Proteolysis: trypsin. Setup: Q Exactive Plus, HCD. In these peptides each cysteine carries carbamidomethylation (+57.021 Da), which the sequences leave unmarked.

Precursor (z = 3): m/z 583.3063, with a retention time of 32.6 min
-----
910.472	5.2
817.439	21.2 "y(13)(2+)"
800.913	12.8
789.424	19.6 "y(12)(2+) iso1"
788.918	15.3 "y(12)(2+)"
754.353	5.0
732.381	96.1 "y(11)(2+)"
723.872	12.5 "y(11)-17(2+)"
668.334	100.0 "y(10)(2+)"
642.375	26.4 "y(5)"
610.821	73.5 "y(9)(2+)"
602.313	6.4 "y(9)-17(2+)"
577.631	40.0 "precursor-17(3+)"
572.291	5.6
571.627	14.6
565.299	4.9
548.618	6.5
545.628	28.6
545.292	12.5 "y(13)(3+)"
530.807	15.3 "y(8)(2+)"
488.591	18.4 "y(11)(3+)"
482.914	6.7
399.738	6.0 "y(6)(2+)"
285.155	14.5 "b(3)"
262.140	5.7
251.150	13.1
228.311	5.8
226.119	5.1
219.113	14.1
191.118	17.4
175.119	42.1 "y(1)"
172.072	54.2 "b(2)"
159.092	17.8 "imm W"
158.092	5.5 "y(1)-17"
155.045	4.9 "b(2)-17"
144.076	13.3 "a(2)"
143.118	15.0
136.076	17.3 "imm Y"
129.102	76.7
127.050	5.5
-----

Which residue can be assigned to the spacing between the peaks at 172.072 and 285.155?
Peak-to-peak difference 113.083; matches leucine or isoleucine (L/I), residue mass 113.084.

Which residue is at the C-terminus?
Arginine [R].

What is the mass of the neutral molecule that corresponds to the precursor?
1746.897 Da, where the mass equals 3 times (m/z − 1.00728).

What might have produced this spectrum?
NGLKDCYVRPIAWR
Posterior probability: 0.99